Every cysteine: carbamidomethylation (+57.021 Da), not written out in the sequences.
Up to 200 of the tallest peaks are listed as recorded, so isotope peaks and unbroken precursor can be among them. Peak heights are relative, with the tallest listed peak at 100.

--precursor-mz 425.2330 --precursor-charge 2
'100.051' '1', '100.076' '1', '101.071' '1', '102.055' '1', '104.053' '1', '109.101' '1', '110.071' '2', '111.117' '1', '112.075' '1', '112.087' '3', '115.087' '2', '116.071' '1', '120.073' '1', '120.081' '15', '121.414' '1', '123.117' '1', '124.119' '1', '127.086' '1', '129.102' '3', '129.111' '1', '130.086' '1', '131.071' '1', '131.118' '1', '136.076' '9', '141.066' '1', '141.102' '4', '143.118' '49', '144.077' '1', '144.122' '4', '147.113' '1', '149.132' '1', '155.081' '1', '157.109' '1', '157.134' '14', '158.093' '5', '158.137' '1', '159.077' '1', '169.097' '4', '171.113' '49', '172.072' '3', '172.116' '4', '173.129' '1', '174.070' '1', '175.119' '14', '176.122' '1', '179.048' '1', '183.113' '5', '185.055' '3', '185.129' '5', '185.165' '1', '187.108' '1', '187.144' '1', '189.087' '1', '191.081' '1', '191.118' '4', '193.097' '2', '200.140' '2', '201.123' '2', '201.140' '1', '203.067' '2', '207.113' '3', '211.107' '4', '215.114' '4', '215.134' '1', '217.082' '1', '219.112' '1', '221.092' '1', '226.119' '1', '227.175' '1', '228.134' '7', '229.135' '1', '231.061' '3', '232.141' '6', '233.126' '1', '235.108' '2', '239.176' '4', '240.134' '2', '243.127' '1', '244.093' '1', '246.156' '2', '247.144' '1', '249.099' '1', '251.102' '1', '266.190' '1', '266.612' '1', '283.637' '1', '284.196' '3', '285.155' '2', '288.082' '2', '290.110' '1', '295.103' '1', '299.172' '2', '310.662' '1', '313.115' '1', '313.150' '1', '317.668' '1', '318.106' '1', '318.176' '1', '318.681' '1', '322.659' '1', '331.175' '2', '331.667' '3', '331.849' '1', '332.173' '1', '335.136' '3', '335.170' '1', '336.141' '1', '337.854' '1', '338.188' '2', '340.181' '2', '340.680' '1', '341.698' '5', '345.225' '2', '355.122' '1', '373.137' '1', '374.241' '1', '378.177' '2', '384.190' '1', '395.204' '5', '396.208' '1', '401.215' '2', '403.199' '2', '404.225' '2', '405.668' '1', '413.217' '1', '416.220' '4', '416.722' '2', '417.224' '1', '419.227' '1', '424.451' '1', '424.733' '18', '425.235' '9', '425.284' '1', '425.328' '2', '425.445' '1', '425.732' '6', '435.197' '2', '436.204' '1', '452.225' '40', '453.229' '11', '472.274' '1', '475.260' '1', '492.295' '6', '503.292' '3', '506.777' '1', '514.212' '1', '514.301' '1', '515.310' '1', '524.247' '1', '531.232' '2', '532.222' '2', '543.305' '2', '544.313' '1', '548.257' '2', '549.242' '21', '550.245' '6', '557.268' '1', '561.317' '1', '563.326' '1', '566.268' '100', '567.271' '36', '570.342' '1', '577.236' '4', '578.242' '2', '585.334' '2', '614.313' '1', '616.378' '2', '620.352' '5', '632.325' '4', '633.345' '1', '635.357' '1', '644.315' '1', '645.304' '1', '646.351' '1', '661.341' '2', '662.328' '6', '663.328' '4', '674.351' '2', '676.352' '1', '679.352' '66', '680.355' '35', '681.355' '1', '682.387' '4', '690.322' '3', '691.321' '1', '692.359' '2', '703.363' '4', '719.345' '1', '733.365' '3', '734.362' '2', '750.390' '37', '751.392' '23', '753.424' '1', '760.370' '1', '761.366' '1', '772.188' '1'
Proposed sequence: VAINGYGR, high
PTMs: none
Formula: C37H60N12O11
Calculated mass: 848.4505 Da
Observed mass: 848.451 Da
Peak assignments:
* 566.27 = y5
* 679.35 = y6
* 143.12 = a2
* 171.11 = b2
* 452.23 = y4
* 750.39 = y7
* 567.27 = y5 isotope
* 680.36 = y6 isotope
* 751.39 = y7 isotope
* 549.24 = y5-NH3
* 157.13 = int(AI-CO)
* 175.12 = y1
* 453.23 = y4 isotope
* 425.24 = precursor 2+
* 136.08 = immonium Y
* 228.13 = int(IN)
* 232.14 = y2
* 550.25 = y5-NH3 isotope
* 662.33 = y6-NH3
* 185.13 = int(AI)
* 395.20 = y3
* 158.09 = y1-NH3
* 144.12 = a2 isotope
* 172.12 = b2 isotope
* 215.11 = y2-NH3
* 663.33 = y6-NH3 isotope
* 733.37 = y7-NH3
* 331.67 = y6-NH3 2+
* 112.09 = immonium R-NH3
* 284.20 = b3
* 335.14 = int(NGY)
* 172.07 = int(NG)
* 435.20 = y4-NH3
* 285.16 = int(ING)
* 340.18 = y6 2+
* 200.14 = int(IN-CO)
* 734.36 = y7-NH3 isotope
* 378.18 = y3-NH3
* 193.10 = int(GY-CO)
* 299.17 = int(AIN)
* 157.11 = y1-H2O
* 396.21 = y3 isotope
* 176.12 = y1 isotope
* 221.09 = int(GY)
* 158.14 = int(AI-CO) isotope
* 340.68 = y6 2+ isotope
* 681.36 = y6 2nd isotope
* 229.14 = int(IN) isotope
* 436.20 = y4-NH3 isotope
* 283.64 = y5 2+
* 144.08 = int(NG-CO)
* 336.14 = int(NGY) isotope
* 266.19 = b3-H2O

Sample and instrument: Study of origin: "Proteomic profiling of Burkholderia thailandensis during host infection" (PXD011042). Species in the dataset: Homo sapiens and Burkholderia thailandensis. Sample details: extract: total lysate (input); fraction: gel band 9. Proteins were cut into peptides with trypsin. The experiment used Q Exactive as its mass spectrometer.